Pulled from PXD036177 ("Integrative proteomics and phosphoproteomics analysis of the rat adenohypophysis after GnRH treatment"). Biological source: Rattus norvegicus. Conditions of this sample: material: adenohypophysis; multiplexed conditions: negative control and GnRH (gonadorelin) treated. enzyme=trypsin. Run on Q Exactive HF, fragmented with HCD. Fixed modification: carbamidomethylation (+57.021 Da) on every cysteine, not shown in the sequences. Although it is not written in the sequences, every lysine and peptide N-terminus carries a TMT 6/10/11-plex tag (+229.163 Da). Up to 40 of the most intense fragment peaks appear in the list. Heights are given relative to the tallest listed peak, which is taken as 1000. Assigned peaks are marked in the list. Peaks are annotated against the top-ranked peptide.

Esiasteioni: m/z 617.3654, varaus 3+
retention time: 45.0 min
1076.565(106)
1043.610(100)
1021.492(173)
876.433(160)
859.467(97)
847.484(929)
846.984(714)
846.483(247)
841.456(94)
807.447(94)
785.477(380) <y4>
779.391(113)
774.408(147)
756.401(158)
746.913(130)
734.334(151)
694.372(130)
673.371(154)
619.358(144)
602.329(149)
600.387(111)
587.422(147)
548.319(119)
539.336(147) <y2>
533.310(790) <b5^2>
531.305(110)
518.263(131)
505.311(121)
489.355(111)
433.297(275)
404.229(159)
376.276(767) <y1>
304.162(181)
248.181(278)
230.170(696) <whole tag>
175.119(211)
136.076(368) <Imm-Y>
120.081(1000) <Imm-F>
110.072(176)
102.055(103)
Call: KPFPDFVYK plus a sodium ion in place of a proton (+21.982 Da), site not determined
Reliability: 90%
Other candidates: none
Taxon: Rattus norvegicus